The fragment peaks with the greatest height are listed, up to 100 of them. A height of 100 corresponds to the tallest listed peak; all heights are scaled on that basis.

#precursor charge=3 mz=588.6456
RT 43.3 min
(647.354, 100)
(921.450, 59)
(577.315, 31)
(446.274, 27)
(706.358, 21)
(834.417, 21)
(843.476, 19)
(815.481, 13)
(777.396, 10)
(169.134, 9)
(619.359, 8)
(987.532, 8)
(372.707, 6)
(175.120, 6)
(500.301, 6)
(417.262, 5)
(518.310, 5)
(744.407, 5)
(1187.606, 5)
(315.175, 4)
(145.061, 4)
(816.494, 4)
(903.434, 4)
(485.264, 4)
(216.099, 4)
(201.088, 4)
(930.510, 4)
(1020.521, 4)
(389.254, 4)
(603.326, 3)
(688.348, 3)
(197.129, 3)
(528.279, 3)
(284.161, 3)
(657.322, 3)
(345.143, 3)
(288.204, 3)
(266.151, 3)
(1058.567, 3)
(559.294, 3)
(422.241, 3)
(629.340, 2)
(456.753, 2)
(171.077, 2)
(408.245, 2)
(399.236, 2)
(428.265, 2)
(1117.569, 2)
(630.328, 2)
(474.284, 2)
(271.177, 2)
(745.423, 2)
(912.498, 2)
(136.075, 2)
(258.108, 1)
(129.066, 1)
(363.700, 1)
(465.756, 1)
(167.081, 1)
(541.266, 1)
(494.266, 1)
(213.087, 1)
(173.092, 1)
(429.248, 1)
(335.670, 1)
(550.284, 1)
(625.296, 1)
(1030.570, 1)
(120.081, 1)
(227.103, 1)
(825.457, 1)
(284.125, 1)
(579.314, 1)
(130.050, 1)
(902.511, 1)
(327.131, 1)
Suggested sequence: RFITEPVSGAEMGTLR 0.99
Modifications: none | Molecular formula: C76H126N22O24S | Calculated monoisotopic mass: 1762.9036 Da | Intensity explained: 92% | Cleavages seen: 13 of 15 | From protein: Cingulin (CGN, Q9P2M7) | Taxon: Homo sapiens | Neutral mass: 1762.915 Da | Residues the ladder does not order: R1-I3
Assigned peaks: 120.081 [immonium F], 129.066 [internal-GA], 145.061 [internal-SG], 169.134 [internal-PV-CO], 173.092 [internal-AE-CO], 175.120 [y1], 197.129 [internal-PV], 201.088 [internal-AE], 216.099 [internal-SGA], 227.103 [internal-EP], 258.108 [internal-GAE], 266.151 [internal-PVS-H2O], 271.177 [y2-NH3], 284.161 [internal-PVS], 288.204 [y2], 315.175 [b5-H2O(2+)], 345.143 [internal-SGAE], 363.700 [b6-H2O(2+)], 372.707 [b6(2+)], 389.254 [y3], 417.262 [b3], 422.241 [b7(2+)], 428.265 [y4-H2O], 429.248 [y4-NH3], 446.274 [y4], 456.753 [b8-H2O(2+)], 465.756 [b8(2+)], 485.264 [b9-H2O(2+)], 494.266 [b9(2+)], 500.301 [b4-H2O], 518.310 [b4], 541.266 [internal-PVSGAE], 550.284 [y11-H2O(2+)], 559.294 [y11(2+)], 577.315 [y5], 619.359 [a5], 629.340 [b5-H2O], 630.328 [b5-NH3], 647.354 [b5], 706.358 [y6], 744.407 [b6], 777.396 [y7], 815.481 [a7], 825.457 [b7-H2O], 834.417 [y8], 843.476 [b7], 902.511 [a8], 903.434 [y9-H2O], 912.498 [b8-H2O], 921.450 [y9], 930.510 [b8], 987.532 [b9], 1020.521 [y10], 1030.570 [a10], 1058.567 [b10], 1117.569 [y11], 1187.606 [b11]

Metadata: Taxonomy: Homo sapiens. The spectra were recorded with HCD fragmentation.